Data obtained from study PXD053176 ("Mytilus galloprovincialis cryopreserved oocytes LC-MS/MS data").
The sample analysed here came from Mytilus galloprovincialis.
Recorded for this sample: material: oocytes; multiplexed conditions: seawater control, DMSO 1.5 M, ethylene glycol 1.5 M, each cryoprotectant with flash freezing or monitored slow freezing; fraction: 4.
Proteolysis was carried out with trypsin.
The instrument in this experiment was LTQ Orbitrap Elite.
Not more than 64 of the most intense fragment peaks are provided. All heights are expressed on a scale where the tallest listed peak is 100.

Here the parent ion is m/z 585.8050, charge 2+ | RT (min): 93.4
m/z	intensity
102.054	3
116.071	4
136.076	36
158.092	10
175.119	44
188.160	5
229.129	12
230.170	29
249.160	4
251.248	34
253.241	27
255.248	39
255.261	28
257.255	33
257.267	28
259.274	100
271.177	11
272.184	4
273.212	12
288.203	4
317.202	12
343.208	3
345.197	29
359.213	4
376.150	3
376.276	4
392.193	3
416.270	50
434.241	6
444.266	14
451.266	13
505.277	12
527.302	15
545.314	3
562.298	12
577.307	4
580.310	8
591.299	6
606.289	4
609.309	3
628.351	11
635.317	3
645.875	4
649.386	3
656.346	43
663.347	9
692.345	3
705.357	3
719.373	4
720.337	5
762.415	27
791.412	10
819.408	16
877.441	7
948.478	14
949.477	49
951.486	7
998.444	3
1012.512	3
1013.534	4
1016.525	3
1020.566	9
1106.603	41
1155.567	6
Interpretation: (tmt)-DVM(ox)EYLR
Reliability: high, 99%
Modifications: a TMT 6/10/11-plex tag on the N-terminus and oxidation on M3 | Elemental formula: C48[13C]4H84N11[15N]O16S | Error: +0.1 ppm | Share of listed intensity explained: 42% | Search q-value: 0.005 | Protein's organism: Mytilus galloprovincialis | Stretches of unproven order: none
Annotated peaks: imm E = 102.054, imm Y = 136.076, y1-NH3 = 158.092, y1 = 175.119, cleaved tag = 230.170, y2-NH3 = 271.177, y2 = 288.203, a1 = 317.202, b1 = 345.197, int. VM(ox)E = 376.150, a2 = 416.270, y3-NH3 = 434.241, b2 = 444.266, y3 = 451.266, b3-CH4SO = 527.302, y4-H2O = 562.298, y4 = 580.310, b3 = 591.299, b4-CH4SO = 656.346, y5-CH4SO = 663.347, a4 = 692.345, b4 = 720.337, y6-CH4SO = 762.415, b5-CH4SO = 819.408